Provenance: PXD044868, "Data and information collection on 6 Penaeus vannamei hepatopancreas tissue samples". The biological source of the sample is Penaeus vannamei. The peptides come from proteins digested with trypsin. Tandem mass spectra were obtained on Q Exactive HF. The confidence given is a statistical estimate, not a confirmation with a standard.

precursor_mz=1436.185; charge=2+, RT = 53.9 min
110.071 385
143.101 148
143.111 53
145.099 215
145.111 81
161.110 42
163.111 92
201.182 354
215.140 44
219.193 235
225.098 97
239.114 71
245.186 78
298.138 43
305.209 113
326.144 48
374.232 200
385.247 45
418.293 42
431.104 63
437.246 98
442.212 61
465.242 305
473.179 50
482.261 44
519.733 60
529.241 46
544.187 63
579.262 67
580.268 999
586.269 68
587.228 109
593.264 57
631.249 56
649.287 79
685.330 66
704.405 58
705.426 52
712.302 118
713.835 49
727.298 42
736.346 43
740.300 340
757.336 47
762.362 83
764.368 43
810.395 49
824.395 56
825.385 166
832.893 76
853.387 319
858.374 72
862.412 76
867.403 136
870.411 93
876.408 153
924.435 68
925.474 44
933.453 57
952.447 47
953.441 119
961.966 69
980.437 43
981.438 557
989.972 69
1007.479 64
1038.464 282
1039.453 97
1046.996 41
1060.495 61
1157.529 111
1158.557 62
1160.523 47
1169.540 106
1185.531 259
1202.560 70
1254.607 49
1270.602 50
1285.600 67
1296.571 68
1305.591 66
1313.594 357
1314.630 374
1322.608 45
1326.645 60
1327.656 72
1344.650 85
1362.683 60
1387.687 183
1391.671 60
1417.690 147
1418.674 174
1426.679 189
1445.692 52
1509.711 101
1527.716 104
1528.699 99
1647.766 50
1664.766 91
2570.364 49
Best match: [iTRAQ8plex]-C[Carbamidomethyl]DC[Carbamidomethyl]LQGFQLTHSLGGGTGSGMGTLL
Est. probability: 99%
Elemental formula: C113[13C]7H195N34[15N]O40S3
Calculated mass: 2870.3668 Da
Matched intensity: 57%
Neutral mass: 2870.355 Da
Ions assigned: y2 245.186, y12 1007.479, y15 1344.650, y16 1445.692, b1 465.242, b2 580.268, b3 740.300, b4 853.387, b5 981.438, b6 1038.464, b7 1185.531, b8 1313.594, b9 1426.679, b10 1527.716, b11 1664.766, b12^2+ 876.408, b15^2+ 989.972, b20^2+ 1169.540, y4-H2O 385.247, y15-H2O 1326.645, b8-NH3 1296.571, b10-H2O 1509.711, b11-NH3 1647.766, b12-H2O^2+ 867.403, b13-NH3^2+ 924.435, b14-H2O^2+ 952.447, b17-NH3^2+ 1060.495, b20-H2O^2+ 1160.523, b23-NH3^2+ 1305.591, a1 437.246, a3 712.302, a4 825.385, a5 953.441, a7 1157.529, a8 1285.600, int(LT) 215.140, int(HS) 225.098, int(TH) 239.114, int(THS) 326.144, Imm-H 110.071, whole tag 305.209, y15-H2O isotope 1327.656